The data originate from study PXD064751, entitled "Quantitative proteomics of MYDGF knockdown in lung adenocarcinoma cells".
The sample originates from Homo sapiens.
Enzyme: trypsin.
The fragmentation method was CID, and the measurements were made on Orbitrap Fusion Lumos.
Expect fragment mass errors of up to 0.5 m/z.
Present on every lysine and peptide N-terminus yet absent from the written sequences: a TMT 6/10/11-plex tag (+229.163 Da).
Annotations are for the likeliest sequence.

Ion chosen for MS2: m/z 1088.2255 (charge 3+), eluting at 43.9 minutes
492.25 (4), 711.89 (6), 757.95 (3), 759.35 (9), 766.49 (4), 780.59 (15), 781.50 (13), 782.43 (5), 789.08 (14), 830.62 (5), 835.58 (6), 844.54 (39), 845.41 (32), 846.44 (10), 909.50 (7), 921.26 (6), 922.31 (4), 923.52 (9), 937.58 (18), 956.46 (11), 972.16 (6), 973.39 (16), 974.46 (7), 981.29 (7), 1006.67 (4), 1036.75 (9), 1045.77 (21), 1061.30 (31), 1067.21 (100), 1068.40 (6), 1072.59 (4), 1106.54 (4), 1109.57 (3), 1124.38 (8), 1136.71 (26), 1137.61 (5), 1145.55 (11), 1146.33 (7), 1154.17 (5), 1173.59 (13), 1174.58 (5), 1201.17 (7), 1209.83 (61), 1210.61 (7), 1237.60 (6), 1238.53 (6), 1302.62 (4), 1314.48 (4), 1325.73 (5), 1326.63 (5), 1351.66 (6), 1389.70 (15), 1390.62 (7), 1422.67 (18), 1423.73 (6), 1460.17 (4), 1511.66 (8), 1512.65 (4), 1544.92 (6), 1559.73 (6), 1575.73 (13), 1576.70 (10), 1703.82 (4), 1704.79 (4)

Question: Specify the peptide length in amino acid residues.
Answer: Number of residues: 26.

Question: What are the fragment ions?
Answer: 492.25 [b2]; 759.35 [b5]; 780.59 [b12^2]; 844.54 [b13^2]; 845.41 [y7]; 846.44 [y7 M+1]; 937.58 [b14^2]; 956.46 [y16^2 or y8-NH3]; 973.39 [y8]; 974.46 [y8 M+1]; 1036.75 [b16-H2O^2 or b16-NH3^2]; 1045.77 [b16^2]; 1072.59 [y9]; 1106.54 [b8-H2O]; 1124.38 [b8]; 1136.71 [b18-H2O^2]; 1145.55 [b18^2]; 1173.59 [y10]; 1174.58 [y10 M+1]; 1209.83 [b19^2]; 1237.60 [b9]; 1302.62 [y11]; 1351.66 [b10]; 1389.70 [y12]; 1390.62 [y12 M+1]; 1422.67 [b11]; 1423.73 [b11 M+1]; 1460.17 [y25^2]; 1544.92 [b25^2]; 1559.73 [b12]; 1575.73 [y13]; 1576.70 [y13 M+1]; 1703.82 [y14]; 1704.79 [y14 M+1]

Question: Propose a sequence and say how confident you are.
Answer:
  DFPGIYTTINAHQWSETVQPIM(ox)EALR (confidence 0.99)

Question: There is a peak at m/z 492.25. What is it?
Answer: It is b2 at m/z 492.25: the first 2 residues (DF), charge 1+.